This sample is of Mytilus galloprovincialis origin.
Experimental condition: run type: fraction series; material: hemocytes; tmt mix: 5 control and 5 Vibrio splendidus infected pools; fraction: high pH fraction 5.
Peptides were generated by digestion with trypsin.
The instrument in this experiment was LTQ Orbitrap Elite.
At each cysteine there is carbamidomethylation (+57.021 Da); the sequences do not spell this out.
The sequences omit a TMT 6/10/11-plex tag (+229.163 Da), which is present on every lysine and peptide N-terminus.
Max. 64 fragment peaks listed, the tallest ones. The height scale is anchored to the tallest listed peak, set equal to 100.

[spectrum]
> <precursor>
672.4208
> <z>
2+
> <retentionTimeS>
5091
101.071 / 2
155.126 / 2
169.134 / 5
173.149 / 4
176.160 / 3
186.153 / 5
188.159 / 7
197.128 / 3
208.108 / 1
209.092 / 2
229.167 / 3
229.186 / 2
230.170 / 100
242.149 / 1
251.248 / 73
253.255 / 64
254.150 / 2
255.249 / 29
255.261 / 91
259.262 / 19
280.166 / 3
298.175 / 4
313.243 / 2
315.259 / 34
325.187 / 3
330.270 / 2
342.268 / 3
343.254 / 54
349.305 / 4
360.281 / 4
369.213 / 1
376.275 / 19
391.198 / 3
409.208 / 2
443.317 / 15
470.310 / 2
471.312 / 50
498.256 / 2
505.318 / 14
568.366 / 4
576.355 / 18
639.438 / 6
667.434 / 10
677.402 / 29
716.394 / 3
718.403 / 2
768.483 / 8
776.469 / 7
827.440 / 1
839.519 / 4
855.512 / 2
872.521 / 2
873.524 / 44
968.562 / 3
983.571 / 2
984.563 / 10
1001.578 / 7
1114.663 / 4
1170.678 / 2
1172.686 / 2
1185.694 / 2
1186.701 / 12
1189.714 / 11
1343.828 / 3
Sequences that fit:
1. LQPVTAEK (0.99)
PTMs: only the fixed ones | Molecular formula: C55[13C]8H108N12[15N]2O17 | Matched intensity: 55% | Bonds covered: 7 of 7 | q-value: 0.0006 | From protein: Transglutaminase-like domain-containing protein (MGAL_10B086807, A0A8B6H439) | Protein positions: 619-626
Matched peaks:
376.275	y1
505.318	y2
576.355	y3
677.402	y4
776.469	y5
873.524	y6
1001.578	y7
343.254	b1
471.312	b2
568.366	b3
667.434	b4
768.483	b5
839.519	b6
968.562	b7
855.512	y6-18
983.571	y7-18
984.563	y7-17
315.259	a1
443.317	a2
639.438	a4
1343.828	prec
280.166	internal PVT-18
298.175	internal PVT
325.187	internal QPV
369.213	internal PVTA
498.256	internal PVTAE
101.071	imm Q
230.170	cleaved tag